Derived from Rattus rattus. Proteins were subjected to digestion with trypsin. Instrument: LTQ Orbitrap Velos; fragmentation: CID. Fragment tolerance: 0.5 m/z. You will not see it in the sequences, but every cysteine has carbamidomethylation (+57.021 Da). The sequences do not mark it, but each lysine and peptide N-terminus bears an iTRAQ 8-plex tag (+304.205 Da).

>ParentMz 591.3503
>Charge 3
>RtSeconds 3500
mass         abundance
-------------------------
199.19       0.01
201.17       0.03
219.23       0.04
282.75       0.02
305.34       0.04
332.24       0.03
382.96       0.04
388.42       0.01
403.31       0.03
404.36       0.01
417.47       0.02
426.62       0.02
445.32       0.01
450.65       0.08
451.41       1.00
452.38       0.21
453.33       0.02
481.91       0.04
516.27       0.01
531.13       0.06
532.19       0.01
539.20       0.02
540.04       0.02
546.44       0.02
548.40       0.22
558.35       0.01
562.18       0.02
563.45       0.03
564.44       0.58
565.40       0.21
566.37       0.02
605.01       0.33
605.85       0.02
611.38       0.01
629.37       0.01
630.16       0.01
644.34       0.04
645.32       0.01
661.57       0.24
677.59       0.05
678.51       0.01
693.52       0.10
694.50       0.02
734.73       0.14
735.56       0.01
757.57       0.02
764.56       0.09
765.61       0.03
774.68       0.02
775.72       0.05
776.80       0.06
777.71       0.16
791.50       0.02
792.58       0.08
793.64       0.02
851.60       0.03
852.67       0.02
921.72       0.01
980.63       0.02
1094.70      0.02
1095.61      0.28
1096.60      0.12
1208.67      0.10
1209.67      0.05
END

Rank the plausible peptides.
1) FIQASEDLLK [99%]

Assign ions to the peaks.
417.47  b5-H2O^2
451.41  y1
481.91  b6-H2O^2
548.40  b7^2
564.44  y2
661.57  b9^2
677.59  y3
678.51  y3 isotope
693.52  b3
694.50  b3 isotope
764.56  b4
765.61  b4 isotope
792.58  y4
793.64  y4 isotope
851.60  b5
852.67  b5 isotope
980.63  b6
1095.61  b7
1096.60  b7 isotope
1208.67  b8
1209.67  b8 isotope

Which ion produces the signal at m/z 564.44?
m/z 564.44 is labelled y2, which refers to the last 2 residues (LK), charge 1+.

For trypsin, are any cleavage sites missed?
No site was missed.